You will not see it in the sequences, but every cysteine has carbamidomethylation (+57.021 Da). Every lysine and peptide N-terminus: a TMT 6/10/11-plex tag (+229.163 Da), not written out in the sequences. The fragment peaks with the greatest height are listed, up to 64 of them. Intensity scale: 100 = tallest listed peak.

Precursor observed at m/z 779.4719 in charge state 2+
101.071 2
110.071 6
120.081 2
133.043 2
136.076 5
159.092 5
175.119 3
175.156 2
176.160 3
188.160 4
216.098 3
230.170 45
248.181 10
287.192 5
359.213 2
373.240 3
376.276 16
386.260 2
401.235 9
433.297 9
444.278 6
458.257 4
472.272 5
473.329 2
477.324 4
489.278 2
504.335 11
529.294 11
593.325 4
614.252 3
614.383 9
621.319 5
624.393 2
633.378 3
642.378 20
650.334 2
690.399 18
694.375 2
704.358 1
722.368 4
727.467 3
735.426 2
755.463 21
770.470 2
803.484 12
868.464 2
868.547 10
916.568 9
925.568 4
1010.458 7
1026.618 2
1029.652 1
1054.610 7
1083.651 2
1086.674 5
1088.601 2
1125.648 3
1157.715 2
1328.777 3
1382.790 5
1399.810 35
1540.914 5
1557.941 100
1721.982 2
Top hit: GNAGLLLGEAGK (high, 99%)
PTMs: only the fixed ones; Chemical formula: C63[13C]8H122N16[15N]2O20; Theoretical neutral mass: 1556.9292 Da; Mass error: +0.0 ppm; Backbone bonds with an ion: 11 of 11; Organism: Homo sapiens; Precursor neutral mass: 1556.929 Da; Termini: one end was not made by the enzyme
Ion assignments:
precursor	1557.94
cleaved tag	230.17
b6	755.46
b5	642.38
y5	690.40
y1	376.28
y6	803.48
b4	529.29
y3	504.34
b7	868.55
b2	401.24
y2	433.30
a5	614.38
y7	916.57
b9	1054.61
a3	444.28
b1	287.19
b3	472.27
y9	1086.67
b8	925.57
y4	633.38
a2	373.24
b10	1125.65
a6	727.47
precursor-H2O^2+	770.47
a9	1026.62
y10	1157.72
y8	1029.65

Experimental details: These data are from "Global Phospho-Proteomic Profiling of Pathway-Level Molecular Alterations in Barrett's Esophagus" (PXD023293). The biological source of the sample is Homo sapiens. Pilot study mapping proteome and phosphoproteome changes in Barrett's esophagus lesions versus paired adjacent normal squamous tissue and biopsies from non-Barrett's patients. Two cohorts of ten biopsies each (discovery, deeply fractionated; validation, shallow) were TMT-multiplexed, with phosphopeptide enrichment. The proteins were cleaved with trypsin. Instrument | Q Exactive HF-X. Where isotope peaks gave a fragment's charge, it was converted to its singly charged m/z.